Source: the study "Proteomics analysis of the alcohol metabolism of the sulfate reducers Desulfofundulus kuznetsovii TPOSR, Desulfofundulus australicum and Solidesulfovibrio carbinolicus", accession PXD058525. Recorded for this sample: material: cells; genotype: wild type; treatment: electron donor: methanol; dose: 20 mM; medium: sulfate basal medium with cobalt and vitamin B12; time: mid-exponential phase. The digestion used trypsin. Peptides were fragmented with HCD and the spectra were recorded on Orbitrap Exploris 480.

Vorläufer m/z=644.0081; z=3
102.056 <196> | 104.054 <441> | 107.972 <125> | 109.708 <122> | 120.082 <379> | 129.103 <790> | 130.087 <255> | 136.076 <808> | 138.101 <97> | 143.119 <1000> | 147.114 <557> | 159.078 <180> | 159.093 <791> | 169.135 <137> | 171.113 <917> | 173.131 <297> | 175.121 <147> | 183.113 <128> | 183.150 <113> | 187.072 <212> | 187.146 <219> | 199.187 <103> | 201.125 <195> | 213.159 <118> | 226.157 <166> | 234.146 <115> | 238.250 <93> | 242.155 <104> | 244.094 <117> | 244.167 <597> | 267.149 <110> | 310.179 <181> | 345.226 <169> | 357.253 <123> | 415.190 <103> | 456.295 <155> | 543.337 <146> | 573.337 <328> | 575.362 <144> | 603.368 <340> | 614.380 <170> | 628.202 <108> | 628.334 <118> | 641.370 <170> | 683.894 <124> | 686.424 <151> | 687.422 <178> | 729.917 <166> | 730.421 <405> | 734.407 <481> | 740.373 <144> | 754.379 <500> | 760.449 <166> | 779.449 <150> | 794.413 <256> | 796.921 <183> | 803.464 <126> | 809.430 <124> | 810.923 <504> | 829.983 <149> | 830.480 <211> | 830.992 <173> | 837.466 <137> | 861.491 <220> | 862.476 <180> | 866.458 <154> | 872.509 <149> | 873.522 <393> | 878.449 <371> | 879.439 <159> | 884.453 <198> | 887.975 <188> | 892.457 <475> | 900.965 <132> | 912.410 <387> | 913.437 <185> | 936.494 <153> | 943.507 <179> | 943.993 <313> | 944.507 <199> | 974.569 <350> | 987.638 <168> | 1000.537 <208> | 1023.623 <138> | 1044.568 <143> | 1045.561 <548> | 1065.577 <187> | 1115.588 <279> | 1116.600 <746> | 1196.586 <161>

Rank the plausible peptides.
RVLSFMMEVERELYK, probability 0.99

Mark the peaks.
y1: 147.114
y2: 310.179
y6: 837.466
y8: 1065.577
b4: 456.295
b5: 603.368
b6: 734.407
b12(2+): 754.379
b13(2+): 810.923
b14(2+): 892.457
y1-H2O: 129.103
y1-NH3: 130.087
y14-H2O(2+): 878.449
immonium E: 102.056
immonium M: 104.054
immonium F: 120.082
immonium Y: 136.076

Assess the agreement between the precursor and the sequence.
m/z calculated: 644.0024. Resulting error: +8.9 ppm.

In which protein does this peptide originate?
Glutamine synthetase type III (C3Y92_15645, A0A4P6HNE3, Solidesulfovibrio carbinolicus), residues 270 to 284.